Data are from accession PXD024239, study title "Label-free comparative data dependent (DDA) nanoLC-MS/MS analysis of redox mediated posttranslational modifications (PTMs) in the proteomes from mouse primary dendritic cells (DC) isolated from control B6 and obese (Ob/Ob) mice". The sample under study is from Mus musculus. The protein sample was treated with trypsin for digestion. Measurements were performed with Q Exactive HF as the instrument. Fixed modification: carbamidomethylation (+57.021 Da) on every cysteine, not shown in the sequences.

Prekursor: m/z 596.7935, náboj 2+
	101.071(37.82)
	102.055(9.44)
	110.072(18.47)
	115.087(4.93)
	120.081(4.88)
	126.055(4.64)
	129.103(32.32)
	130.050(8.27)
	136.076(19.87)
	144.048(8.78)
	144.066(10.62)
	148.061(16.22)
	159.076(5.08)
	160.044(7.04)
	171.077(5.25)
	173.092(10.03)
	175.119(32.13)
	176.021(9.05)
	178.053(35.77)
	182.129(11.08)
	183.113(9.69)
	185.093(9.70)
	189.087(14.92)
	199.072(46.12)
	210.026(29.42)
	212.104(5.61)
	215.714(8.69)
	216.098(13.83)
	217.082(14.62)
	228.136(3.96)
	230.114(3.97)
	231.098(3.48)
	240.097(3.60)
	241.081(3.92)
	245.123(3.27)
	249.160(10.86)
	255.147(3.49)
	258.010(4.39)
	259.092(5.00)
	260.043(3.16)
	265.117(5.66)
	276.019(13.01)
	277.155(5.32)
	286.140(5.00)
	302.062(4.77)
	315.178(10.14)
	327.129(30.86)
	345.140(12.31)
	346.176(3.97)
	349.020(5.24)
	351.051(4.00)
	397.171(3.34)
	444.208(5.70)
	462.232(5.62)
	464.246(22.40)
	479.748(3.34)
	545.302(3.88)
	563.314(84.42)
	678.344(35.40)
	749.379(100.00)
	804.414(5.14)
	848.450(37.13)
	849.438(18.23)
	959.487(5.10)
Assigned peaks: 175.119 y(1), 464.246 y(4), 563.314 y(5), 678.344 y(6), 749.379 y(7), 848.450 y(8), 217.082 b(2), 345.140 b(3), 444.208 b(4), 245.123 y(2)-NH3, 346.176 y(3)-NH3, 545.302 y(5)-H2O, 959.487 y(9)-NH3, 479.748 y(9)-H2O++, 199.072 b(2)-H2O, 327.129 b(3)-H2O, 189.087 a(2), 212.104 internal TQ-H2O, 228.136 internal QV, 230.114 internal TQ, 286.140 internal VAD, 101.071 imm(Q)
Best candidate: DTQVADVTTSR (99%)
Modified residues: none | Elemental formula: C47H81N15O21 | Calculated monoisotopic mass: 1191.5731 Da | Matched intensity: 55% | Cleavages seen: 7 of 10 | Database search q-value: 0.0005 | Taxon: Mus musculus